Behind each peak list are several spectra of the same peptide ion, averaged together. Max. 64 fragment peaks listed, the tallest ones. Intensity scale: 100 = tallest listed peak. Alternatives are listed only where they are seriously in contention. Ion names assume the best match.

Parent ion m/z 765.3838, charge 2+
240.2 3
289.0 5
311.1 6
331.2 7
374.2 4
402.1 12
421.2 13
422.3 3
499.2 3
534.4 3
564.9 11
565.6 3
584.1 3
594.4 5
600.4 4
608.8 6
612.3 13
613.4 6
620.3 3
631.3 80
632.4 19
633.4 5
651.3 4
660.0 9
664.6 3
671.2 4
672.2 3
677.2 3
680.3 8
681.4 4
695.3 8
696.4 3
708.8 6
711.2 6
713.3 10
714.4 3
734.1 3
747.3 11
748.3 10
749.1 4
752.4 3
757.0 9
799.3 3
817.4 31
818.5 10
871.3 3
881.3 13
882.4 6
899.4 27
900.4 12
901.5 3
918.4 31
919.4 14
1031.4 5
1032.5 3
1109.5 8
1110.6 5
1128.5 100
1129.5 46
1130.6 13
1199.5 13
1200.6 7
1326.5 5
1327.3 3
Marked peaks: 421.2 [y4], 631.3 [y6 +PI], 817.4 [y7 +W], 918.4 [y8 +T], 1031.4 [y9 +I], 1128.5 [y10 +P], 564.9 [y10++], 1199.5 [y11 +A], 600.4 [y11++], 680.3 [y12++ +C(cam)], 708.8 [y13++ +G], 331.2 [b3 +IGC(cam)], 402.1 [b4 +A], 499.2 [b5 +P], 612.3 [b6 +I], 713.3 [b7 +T], 899.4 [b8 +W], 1109.5 [b10 +PI], 1326.5 [b12 +GC(cam)], 799.3 [y7-H2O], 594.4 [b6-H2O], 695.3 [b7-H2O], 881.3 [b8-H2O], 374.2 [a4], 422.3 [y4 13C], 613.4 [b6 13C], 632.4 [y6 13C], 696.4 [b7-H2O 13C], 714.4 [b7 13C], 818.5 [y7 13C], 919.4 [y8 13C], 1032.5 [y9 13C], 1129.5 [y10 13C], 1200.6 [y11 13C], 1327.3 [b12 13C]
Interpretation: IGC(cam)APITWPIGC(cam)GK 0.99
Chemical formula: C68H108N18O18S2
Calculated monoisotopic mass: 1528.7530 Da
Share of listed intensity explained: 78%
Cleavages seen: 10 of 13
Organism: Escherichia coli
Stretches of unproven order: P9-I10, G11-C12, G13-K14

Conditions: Species of origin: Escherichia coli. The fragmentation method was CID. Fragment m/z values are accurate only to about 0.5.